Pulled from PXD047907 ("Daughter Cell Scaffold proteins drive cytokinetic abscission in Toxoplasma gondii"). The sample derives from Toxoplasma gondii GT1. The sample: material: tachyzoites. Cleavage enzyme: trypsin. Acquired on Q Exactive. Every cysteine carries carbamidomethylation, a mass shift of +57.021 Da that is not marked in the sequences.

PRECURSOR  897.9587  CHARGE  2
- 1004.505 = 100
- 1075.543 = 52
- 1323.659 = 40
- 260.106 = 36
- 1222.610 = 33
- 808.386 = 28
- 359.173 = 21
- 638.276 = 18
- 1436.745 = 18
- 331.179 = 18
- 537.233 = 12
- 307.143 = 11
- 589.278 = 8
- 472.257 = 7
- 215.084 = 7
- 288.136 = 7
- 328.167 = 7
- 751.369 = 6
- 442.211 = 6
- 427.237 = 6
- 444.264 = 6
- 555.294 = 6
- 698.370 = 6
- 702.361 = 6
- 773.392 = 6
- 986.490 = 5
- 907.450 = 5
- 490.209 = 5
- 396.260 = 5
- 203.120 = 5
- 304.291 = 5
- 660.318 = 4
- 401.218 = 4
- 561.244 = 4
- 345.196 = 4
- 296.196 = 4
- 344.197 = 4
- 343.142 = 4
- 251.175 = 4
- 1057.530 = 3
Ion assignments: 260.106 is b3, 288.136 is GMV internal, 307.143 is y2, 331.179 is a4, 344.197 is MVL internal, 359.173 is b4, 401.218 is GMVL internal, 444.264 is a5, 472.257 is b5, 537.233 is y4, 555.294 is b6-H2O, 638.276 is y5, 702.361 is b7-H2O, 751.369 is y6, 773.392 is b8-H2O, 808.386 is y7, 907.450 is y8, 986.490 is y9-H2O, 1004.505 is y9, 1057.530 is y10-H2O, 1075.543 is y10, 1222.610 is y11, 1323.659 is y12, 1436.745 is y13
Sequence: AGMVLTFAPVGLTTECK [99%]
Modified residues: only the fixed ones
Precursor mass error: -1.5 ppm
Bonds covered: 12 of 16